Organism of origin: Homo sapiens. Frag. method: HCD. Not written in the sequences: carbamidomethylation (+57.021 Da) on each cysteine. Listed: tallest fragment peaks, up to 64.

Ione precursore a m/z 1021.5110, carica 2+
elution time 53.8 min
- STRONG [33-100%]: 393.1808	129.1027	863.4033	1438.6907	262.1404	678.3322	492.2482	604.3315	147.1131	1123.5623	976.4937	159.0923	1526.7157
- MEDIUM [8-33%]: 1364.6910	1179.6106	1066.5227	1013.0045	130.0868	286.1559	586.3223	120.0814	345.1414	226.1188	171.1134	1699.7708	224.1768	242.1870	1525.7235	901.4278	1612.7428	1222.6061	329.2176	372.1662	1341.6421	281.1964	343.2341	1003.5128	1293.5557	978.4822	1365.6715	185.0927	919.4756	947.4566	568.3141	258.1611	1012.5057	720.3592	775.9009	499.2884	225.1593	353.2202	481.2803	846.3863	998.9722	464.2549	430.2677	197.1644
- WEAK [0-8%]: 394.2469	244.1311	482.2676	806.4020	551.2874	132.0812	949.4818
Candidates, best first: {"KLTSSSPSMFIGQWVMDK": 0.99}
Mods: none
Elemental formula: C91H144N22O27S2
Bond coverage: 14 of 17
Matched peaks: {"393.18": "y3", "129.10": "y1-18", "863.40": "y7", "1438.69": "y12", "262.14": "y2", "678.33": "y5", "492.25": "y4", "604.33": "b6", "147.11": "y1", "1123.56": "y9", "976.49": "y8", "159.09": "imm W", "1364.69": "b13", "1179.61": "b11", "1066.52": "b10", "1013.00": "precursor-17^2", "130.09": "y1-17", "286.16": "int. WV", "586.32": "b6-18", "120.08": "imm F", "171.11": "int. IG", "1699.77": "y15", "224.18": "b2-18", "242.19": "b2", "1525.72": "y13", "1612.74": "y14", "372.17": "int. GQW", "1341.64": "y11", "343.23": "b3", "185.09": "int. SP", "258.16": "int. WV-28", "1012.51": "precursor-18^2", "499.29": "b5-18", "225.16": "b2-17", "846.39": "y7-17", "430.27": "b4", "244.13": "y2-18"}